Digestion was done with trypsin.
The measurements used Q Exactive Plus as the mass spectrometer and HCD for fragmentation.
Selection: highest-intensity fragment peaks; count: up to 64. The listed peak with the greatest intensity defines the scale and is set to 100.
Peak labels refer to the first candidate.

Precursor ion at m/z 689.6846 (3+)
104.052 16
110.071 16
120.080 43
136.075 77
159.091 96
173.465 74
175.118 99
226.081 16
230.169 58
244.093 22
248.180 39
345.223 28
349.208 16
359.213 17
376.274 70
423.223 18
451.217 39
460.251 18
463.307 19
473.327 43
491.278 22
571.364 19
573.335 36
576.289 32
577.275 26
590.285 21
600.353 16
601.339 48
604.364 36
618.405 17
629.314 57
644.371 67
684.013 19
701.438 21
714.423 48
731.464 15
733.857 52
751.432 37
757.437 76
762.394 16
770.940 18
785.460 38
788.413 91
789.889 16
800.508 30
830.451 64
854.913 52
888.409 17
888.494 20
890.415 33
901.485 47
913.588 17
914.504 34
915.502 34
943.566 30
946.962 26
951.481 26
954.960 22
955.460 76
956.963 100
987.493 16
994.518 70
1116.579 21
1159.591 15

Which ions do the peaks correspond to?
175.118 [y1+ +R], 345.223 [y3+ +VA], 460.251 [y4+ +D], 573.335 [y5+ +I], 644.371 [y6+ +A], 830.451 [y7+ +W], 901.485 [y8+ +A], 1116.579 [y11+ +GSA], 571.364 [b3+ +(+229.16)-ILD], 788.413 [b5+ +C(+57.02)G], 951.481 [b6+ +Y], 684.013 [precursor-NH3+++], 136.075 [immonium Y], 159.091 [immonium W], 230.169 [tag ion]

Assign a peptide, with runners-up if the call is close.
(+229.16)-ILDC(+57.02)GYGSAAWAIDVAR
Match confidence: very high

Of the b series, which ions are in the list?
b3, b5 and b6.

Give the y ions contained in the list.
y1, y3, y4, y5, y6, y7, y8 and y11.